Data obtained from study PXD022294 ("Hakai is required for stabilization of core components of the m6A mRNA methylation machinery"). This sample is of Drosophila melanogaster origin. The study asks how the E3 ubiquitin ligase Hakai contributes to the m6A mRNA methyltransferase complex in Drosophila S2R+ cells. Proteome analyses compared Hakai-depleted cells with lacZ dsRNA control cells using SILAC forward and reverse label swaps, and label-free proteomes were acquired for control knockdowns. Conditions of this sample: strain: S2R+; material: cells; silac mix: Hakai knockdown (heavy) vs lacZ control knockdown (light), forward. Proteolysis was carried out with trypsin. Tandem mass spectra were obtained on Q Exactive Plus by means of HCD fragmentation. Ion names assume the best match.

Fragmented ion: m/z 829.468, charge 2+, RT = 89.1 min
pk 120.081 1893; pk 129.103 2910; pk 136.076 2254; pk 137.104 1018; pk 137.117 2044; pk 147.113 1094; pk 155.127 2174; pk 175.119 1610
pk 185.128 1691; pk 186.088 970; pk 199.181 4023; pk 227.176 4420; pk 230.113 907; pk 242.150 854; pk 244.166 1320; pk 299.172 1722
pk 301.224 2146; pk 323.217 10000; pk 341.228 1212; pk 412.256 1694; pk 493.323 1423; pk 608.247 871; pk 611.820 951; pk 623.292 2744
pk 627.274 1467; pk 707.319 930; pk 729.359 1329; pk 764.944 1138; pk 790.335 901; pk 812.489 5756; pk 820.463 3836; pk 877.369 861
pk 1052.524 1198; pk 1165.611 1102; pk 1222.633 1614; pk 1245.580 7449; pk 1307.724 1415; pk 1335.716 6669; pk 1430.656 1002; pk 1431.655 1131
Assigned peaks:
* 155.127 = y1
* 323.217 = y3
* 493.323 = y5
* 764.944 = y14++
* 1052.524 = b9
* 1165.611 = b10
* 1222.633 = b11
* 611.820 = b11++
* 1335.716 = b12
* 137.117 = y1-H2O
* 1307.724 = a12
* 820.463 = parent-H2O++
* 242.150 = int ALG
Best hit: ER[+10.0083]DISEQIALGLPAK[+8.0142]
Match probability: 80%
Measured neutral mass: 1656.921 Da